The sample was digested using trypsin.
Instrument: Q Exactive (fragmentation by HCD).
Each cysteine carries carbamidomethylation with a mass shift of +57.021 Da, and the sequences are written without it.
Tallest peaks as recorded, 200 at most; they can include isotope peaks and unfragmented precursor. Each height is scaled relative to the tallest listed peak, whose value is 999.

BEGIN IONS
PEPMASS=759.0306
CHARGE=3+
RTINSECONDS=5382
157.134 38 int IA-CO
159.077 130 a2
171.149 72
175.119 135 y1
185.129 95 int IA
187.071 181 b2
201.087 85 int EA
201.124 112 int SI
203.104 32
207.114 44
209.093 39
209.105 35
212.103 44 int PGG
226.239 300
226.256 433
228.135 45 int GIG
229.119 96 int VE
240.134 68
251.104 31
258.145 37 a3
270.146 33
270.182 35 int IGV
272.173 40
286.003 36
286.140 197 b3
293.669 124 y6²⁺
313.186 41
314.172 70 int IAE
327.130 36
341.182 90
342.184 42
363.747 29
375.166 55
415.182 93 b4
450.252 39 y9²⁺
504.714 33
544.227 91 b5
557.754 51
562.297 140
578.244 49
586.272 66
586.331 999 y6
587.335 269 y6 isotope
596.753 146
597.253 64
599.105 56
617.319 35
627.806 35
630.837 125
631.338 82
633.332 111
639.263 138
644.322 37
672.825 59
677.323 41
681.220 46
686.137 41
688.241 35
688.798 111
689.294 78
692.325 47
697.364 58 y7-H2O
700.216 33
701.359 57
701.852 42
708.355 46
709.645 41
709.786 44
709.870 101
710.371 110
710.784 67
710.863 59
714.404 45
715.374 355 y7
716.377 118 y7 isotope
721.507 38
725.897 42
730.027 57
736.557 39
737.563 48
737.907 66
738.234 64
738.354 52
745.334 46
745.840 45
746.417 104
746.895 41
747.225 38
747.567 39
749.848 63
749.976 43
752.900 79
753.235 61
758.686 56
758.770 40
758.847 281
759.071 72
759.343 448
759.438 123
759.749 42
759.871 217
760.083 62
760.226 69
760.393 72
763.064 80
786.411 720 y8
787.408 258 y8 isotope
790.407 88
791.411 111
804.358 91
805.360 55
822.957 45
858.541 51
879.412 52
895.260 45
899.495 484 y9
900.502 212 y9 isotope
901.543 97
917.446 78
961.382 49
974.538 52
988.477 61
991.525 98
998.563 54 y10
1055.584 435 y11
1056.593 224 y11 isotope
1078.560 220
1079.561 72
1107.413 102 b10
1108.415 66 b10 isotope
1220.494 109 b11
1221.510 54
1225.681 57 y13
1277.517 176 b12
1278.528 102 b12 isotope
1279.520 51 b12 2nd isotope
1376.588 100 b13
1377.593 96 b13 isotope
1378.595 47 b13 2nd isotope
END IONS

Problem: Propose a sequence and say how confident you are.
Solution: DAVEEACQM(ox)GIGVIAEPGGSIR, probability 99%

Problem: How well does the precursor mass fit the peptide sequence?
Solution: The mass error is +3.5 ppm, as the calculated m/z is 759.0280.

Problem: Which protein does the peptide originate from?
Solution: (thale cress) hypothetical protein (AT9943_LOCUS8524, A0A7G2EHA6), residues 543 to 564 (not unique: other genes encoding it, 3).